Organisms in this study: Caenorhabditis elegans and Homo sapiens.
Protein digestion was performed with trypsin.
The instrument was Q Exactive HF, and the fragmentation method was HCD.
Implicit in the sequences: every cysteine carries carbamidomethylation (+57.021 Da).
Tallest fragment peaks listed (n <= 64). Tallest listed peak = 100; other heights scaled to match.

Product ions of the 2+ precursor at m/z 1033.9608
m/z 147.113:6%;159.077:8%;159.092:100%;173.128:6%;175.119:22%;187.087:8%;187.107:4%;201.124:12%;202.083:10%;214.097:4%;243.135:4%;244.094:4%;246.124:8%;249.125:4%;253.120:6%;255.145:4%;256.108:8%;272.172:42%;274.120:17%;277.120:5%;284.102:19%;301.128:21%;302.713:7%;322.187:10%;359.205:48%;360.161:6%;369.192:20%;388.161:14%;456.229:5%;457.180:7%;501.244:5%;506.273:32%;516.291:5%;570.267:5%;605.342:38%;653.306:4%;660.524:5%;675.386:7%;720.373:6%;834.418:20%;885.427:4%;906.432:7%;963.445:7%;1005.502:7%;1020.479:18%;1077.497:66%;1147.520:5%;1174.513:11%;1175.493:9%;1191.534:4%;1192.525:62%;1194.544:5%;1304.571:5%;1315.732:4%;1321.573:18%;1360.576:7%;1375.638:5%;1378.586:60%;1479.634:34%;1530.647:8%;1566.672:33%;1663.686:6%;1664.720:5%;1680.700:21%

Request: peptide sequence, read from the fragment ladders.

Precursor m/z 1033.9608, charge 2+, neutral mass 2065.907 Da.

y ladder from the C-terminus, baseline water + proton = 19.018:
y1 175.119: +156.101 = R
y2 272.172: +97.053 = P
y3 359.205: +87.033 = S
y4 506.273: +147.068 = F
y5 605.342: +99.069 = V
y6 720.373: +115.031 = D
y7 834.418: +114.045 = N
y8 963.445: +129.027 = E
y9 1020.479: +57.034 = G
y10 1077.497: +57.018 = G
y11 1192.525: +115.028 = maybe D
y12 1321.573: +129.048 = E
y13 1378.586: +57.013 = G
y14 1479.634: +101.048 = T
y15 1566.672: +87.038 = S
y16 1680.700: +114.028 = N
Subtracting the last y ion from MH+: 386.21 = a gap, not read here

In the b series, reading runs from the N-terminus and begins at a proton (1.007):
b2 201.124: +200.117 = a gap that fits L/I + S, or T + V (order open)
b4 501.244: +300.120 = a gap that fits H + Y, or N + W (order open)

The complement of y 1680.700 lies 186.10 from b 201.124: W

What the steps support is {200.117}WNSTGE{115.028}GGENDVFSPR; they leave the rest open.

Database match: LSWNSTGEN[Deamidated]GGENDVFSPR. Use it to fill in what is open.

The gap of 200.117 is LS, calculated 200.116.
The gap of 115.028 is N[Deamidated], calculated 115.027.
Whole peptide: calculated 2065.898 Da, measured 2065.907.

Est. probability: 0.99
Ions assigned: TG internal (159.08), Imm-W (159.09), a2 (173.13), y1 (175.12), b2 (201.12), NS internal (202.08), EN internal (244.09), SW-CO internal (246.12), y2-NH3 (255.15), SW-H2O internal (256.11), y2 (272.17), SW internal (274.12), WN internal (301.13), y3 (359.21), b3-H2O (369.19), SWN internal (388.16), b4 (501.24), y4 (506.27), b5-H2O (570.27), y5 (605.34), y6 (720.37), y7 (834.42), y8 (963.45), y9 (1020.48), y10 (1077.50), y11-H2O (1174.51), y11-NH3 (1175.49), y11 (1192.53), y12 (1321.57), y13-H2O (1360.58), y13 (1378.59), y14 (1479.63), y15 (1566.67), y16-NH3 (1663.69), y16 (1680.70)